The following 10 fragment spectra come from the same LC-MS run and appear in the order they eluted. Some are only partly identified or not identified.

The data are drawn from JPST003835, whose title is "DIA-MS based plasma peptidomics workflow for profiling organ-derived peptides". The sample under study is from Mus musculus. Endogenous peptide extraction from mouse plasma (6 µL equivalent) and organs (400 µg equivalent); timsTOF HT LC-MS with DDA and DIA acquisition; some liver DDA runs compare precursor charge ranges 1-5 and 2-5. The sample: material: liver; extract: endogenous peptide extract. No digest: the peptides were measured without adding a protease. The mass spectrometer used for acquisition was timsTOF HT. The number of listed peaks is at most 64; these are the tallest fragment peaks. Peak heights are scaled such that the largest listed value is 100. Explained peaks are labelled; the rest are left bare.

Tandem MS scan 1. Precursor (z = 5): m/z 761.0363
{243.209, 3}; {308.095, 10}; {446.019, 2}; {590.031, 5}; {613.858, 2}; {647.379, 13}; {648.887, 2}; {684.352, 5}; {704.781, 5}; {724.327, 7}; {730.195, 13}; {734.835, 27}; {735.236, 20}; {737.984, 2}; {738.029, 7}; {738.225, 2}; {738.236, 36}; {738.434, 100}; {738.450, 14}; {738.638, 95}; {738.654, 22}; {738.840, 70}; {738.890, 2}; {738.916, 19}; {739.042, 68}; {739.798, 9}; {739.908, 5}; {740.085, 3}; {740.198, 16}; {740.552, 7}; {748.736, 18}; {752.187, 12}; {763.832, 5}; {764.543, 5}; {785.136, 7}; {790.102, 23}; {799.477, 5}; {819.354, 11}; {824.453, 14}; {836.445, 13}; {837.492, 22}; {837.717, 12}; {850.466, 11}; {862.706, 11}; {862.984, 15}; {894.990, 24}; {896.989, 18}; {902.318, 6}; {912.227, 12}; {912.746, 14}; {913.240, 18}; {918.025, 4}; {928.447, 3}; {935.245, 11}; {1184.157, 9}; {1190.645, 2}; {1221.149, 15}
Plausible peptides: none found

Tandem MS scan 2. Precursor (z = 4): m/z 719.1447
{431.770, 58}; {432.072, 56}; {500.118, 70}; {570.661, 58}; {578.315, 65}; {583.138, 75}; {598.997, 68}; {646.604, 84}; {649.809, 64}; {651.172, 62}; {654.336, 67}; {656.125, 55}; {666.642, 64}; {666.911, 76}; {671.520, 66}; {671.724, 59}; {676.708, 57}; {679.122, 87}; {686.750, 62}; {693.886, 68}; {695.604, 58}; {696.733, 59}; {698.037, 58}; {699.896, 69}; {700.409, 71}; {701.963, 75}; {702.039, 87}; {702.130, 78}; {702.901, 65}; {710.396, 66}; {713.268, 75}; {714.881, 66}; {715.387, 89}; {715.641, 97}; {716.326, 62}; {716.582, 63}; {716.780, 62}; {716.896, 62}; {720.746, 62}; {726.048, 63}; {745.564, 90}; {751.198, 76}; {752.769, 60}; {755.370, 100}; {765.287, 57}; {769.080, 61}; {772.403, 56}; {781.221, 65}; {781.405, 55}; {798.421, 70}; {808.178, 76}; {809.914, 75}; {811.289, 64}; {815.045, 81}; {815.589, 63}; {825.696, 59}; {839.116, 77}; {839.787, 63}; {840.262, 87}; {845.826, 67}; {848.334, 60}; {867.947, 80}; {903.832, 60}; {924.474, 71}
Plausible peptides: no confident match

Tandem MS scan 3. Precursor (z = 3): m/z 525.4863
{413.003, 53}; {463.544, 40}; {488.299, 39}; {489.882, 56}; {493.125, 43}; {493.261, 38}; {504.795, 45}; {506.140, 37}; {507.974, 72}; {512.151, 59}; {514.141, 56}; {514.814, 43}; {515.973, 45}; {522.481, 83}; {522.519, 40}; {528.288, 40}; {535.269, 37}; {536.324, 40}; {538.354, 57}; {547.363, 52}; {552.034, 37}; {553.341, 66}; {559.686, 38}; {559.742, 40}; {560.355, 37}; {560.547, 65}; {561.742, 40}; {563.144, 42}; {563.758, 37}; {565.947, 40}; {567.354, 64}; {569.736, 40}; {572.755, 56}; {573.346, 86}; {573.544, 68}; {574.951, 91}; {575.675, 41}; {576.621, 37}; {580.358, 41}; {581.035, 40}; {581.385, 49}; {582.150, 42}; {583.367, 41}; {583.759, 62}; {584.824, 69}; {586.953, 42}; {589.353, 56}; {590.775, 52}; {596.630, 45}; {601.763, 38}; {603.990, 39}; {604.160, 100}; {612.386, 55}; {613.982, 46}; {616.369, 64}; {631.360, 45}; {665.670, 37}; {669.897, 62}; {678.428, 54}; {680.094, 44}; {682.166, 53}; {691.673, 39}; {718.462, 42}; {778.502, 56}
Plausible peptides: no confident match

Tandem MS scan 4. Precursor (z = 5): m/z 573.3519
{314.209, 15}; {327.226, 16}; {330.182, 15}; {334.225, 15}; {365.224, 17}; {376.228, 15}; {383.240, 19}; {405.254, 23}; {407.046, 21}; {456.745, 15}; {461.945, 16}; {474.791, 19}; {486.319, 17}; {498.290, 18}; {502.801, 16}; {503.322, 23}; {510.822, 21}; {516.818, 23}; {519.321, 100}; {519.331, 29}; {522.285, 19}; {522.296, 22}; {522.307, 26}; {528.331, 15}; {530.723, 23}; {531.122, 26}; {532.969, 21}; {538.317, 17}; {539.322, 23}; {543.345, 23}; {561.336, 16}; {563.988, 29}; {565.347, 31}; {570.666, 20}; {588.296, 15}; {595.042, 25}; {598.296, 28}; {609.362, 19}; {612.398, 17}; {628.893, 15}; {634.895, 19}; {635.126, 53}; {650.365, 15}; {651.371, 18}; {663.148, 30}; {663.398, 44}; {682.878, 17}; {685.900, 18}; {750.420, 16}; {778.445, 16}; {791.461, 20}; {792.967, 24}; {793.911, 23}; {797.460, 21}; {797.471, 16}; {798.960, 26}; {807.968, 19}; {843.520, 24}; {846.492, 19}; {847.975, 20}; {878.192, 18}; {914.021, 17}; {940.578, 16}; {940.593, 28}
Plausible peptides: not identified

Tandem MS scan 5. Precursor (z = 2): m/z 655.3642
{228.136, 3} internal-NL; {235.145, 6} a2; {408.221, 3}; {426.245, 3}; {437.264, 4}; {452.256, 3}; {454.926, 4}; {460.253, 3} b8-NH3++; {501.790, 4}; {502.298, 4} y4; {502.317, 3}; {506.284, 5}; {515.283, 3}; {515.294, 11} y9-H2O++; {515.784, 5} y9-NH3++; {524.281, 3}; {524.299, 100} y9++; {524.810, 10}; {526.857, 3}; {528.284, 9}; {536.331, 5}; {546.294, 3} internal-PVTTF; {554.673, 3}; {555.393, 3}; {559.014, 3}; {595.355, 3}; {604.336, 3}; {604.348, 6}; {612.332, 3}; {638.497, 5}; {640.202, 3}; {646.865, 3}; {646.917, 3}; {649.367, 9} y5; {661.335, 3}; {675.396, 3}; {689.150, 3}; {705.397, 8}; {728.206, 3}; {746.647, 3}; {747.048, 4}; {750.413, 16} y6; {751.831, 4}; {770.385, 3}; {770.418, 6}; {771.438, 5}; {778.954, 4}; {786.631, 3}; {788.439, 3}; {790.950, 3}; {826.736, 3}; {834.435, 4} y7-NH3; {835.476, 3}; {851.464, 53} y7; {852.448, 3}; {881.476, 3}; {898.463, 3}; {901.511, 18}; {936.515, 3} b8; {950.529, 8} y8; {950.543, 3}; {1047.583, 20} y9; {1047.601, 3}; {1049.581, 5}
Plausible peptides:
  YVPVTTFKNLQ (confidence 0.90)

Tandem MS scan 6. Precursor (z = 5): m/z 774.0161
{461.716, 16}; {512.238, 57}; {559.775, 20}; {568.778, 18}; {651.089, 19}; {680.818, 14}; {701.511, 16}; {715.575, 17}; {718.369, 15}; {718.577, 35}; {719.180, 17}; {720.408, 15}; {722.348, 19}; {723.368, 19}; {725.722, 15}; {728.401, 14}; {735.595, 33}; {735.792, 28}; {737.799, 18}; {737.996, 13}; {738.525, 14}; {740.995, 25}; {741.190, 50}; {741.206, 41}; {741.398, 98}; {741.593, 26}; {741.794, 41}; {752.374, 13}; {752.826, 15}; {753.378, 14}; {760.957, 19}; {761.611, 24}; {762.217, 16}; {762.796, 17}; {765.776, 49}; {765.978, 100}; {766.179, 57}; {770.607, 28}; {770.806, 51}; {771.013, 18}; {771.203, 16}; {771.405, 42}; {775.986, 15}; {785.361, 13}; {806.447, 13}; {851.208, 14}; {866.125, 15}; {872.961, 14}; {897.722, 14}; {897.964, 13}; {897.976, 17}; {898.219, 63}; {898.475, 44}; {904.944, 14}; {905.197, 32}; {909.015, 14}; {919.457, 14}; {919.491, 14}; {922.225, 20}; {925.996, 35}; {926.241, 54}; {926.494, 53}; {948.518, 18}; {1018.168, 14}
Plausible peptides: no reliable match

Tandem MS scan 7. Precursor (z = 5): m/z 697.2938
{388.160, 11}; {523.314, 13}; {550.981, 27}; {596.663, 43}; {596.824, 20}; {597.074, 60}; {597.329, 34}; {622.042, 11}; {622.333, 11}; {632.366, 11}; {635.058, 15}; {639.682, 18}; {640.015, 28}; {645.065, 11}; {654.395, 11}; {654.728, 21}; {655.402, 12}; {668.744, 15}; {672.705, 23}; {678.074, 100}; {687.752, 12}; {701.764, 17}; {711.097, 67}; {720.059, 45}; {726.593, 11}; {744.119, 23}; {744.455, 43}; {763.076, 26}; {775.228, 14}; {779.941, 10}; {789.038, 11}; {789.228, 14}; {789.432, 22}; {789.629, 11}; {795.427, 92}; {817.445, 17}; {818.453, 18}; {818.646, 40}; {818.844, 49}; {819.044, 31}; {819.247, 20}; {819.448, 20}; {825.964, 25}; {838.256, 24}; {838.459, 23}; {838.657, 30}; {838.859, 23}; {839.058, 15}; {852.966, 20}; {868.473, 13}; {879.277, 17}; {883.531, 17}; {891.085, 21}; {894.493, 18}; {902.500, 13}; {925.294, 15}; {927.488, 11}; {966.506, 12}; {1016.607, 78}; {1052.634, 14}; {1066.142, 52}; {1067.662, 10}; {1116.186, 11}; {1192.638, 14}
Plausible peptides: unassigned

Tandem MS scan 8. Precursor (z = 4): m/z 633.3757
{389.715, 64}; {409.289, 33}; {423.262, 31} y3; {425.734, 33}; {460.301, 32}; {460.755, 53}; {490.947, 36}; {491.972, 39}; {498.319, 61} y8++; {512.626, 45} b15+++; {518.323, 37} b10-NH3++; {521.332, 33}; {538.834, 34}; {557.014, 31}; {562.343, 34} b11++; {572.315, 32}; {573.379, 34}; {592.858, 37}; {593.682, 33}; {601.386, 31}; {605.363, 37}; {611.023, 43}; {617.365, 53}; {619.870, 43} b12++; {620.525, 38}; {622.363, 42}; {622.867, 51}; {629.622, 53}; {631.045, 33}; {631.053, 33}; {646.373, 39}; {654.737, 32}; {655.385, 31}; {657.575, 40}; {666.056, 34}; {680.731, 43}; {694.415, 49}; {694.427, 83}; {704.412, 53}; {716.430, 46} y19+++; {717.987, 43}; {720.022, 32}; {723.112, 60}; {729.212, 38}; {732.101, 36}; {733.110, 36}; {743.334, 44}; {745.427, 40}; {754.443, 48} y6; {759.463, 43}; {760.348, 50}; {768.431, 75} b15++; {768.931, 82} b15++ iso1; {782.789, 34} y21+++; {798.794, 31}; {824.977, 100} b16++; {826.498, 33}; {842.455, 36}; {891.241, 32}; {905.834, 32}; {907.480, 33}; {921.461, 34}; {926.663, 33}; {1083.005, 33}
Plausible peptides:
  (+42.01)-AAAKVALTKRADPAELKAIFLKY (confidence 0.75)

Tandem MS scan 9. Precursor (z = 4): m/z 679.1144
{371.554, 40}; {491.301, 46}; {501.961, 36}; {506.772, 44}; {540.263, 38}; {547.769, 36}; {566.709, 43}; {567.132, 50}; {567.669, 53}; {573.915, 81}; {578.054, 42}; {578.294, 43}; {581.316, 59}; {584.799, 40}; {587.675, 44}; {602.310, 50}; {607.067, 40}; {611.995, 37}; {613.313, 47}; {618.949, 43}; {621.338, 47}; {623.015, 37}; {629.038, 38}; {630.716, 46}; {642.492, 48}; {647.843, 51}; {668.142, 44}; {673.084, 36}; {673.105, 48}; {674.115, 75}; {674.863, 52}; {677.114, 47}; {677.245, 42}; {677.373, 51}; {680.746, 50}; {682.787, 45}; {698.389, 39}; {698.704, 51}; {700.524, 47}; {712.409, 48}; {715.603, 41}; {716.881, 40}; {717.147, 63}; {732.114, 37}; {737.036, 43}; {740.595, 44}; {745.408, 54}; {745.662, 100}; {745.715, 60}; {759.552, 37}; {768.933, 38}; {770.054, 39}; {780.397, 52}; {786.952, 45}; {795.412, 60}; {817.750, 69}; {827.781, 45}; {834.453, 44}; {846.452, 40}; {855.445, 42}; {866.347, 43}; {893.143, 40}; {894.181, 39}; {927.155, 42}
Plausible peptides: no confident match

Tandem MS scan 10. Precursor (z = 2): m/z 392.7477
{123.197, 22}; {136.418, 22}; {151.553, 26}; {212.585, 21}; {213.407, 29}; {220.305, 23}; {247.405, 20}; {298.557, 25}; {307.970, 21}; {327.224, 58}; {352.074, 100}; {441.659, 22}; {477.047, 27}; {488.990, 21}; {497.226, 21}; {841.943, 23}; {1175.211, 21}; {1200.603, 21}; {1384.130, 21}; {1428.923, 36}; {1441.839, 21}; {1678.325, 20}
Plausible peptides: none found